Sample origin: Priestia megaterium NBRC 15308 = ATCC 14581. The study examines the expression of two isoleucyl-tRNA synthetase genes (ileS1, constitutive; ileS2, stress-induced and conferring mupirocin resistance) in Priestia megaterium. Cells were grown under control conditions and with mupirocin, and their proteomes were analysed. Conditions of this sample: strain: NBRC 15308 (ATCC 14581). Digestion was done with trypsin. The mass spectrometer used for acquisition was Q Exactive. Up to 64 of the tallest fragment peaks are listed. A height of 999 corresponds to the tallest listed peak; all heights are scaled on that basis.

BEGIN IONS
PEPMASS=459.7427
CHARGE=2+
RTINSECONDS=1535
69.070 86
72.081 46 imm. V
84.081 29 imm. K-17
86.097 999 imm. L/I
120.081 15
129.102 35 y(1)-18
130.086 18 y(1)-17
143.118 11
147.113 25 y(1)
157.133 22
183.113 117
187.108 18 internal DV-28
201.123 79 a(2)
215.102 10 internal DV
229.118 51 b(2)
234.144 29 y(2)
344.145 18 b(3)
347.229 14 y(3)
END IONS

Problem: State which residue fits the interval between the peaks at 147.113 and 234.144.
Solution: Delta = 87.031; match: serine (S) (residue mass 87.032).

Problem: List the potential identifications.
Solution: IDDVELSK (very strong)